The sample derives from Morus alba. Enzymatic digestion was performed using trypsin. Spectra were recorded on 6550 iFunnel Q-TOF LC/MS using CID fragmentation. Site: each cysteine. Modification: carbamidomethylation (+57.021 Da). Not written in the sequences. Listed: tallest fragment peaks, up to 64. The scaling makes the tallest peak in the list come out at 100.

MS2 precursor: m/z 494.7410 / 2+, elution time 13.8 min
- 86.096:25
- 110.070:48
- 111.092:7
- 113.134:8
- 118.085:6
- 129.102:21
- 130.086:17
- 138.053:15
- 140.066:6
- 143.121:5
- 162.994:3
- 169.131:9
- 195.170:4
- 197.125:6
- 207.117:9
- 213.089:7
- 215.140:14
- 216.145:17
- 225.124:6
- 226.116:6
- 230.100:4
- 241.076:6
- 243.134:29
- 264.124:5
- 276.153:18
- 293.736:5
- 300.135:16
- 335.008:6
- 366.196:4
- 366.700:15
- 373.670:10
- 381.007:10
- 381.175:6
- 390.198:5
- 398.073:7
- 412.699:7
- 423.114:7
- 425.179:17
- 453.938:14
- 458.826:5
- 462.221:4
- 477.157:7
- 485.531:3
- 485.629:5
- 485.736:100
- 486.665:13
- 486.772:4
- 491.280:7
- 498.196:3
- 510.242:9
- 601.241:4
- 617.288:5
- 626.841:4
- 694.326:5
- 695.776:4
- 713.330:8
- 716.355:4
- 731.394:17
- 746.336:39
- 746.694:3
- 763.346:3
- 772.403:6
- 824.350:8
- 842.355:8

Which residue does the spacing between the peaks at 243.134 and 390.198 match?
The spacing of 147.064 matches phenylalanine (F), whose residue mass is 147.068.

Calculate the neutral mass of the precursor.
Subtract 1.00728 from the m/z and multiply the result by 2: 987.467 Da.

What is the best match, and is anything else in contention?
EIFHGEEK, 90%

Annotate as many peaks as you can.
mz,ion
86.10,imm. L/I
110.07,imm. H
129.10,y1-H2O
130.09,y1-NH3
215.14,a2
225.12,b2-H2O
243.13,b2
276.15,y2
300.14,y5++
373.67,y6++
390.20,b3
462.22,y4
485.74,prec-H2O++
713.33,b6
746.34,y6
824.35,b7-H2O
842.36,b7

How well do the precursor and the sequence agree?
The deviation from the calculated m/z of 494.7404 is +1.3 ppm.

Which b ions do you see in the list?
b2, b3, b6 and b7.

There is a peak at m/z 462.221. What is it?
The ion observed at m/z 462.221 is y4. It represents the last 4 residues (GEEK), charge 1+.